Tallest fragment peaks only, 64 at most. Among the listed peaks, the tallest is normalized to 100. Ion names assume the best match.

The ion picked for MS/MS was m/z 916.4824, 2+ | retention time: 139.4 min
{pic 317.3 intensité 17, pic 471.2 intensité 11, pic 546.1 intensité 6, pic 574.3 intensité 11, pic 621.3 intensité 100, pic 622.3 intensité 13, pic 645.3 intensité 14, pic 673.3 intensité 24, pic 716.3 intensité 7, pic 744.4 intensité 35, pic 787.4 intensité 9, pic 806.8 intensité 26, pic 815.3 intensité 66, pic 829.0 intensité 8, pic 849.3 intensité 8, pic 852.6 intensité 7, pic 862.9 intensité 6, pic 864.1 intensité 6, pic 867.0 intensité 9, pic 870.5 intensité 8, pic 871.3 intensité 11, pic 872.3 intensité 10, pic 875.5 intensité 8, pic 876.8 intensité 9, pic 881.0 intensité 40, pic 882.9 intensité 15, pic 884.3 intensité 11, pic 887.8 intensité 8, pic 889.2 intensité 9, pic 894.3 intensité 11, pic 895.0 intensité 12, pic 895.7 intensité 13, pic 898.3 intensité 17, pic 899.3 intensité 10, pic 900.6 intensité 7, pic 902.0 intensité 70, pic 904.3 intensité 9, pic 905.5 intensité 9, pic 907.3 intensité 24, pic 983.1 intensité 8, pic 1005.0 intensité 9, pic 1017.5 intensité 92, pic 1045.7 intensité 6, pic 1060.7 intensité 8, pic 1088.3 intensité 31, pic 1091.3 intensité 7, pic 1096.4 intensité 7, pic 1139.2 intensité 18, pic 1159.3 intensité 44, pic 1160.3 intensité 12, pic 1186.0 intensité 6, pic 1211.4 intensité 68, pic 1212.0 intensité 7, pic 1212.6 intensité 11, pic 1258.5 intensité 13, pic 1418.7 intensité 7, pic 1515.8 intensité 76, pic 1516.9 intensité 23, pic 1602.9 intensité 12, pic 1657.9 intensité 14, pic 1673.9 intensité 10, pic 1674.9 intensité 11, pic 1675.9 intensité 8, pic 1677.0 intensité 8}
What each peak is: y5 at 621.3, y7 at 849.3, y9 at 1017.5, y10 at 1088.3, y11 at 1159.3, y12 at 1258.5, y13 at 1418.7, y14 at 1515.8, b1 at 317.3, b3 at 574.3, b4 at 673.3, b5 at 744.4, b6 at 815.3, b9 at 1096.4, b10 at 1211.4, b14 at 1657.9, b7-H2O at 894.3, a3 at 546.1, a4 at 645.3, a5 at 716.3, a6 at 787.4, parent-H2O²⁺ at 907.3, y5 isotope at 622.3, y11 isotope at 1160.3, y14 isotope at 1516.9
Best hit: (tmt)-SPC(cam)VAAPALDAFVER
Reliability: 99%
Modifications: a TMT 6/10/11-plex tag on the N-terminus and carbamidomethylation on C3
Calculated mass: 1830.9501 Da
Precursor error: +0.1 ppm
Matched intensity: 61%
Protein: Potassium channel subfamily K member 6 (KCNK6, Q9Y257)
Protein's organism: Homo sapiens
Observed mass: 1830.950 Da
Order taken from the database: P7-A8, A11-E14

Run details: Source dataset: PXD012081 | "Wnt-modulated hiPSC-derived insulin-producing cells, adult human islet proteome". The sample originates from Homo sapiens. Recorded for this sample: run type: fraction series; material: hiPSC-derived pancreatic endocrine cells and adult pancreatic islets (mixed in TMT pool); extract: basic pH reversed-phase peptide fraction. Digestion protease: trypsin. How were the spectra acquired? On Orbitrap Fusion, using CID. Fragment m/z values are accurate only to about 0.5.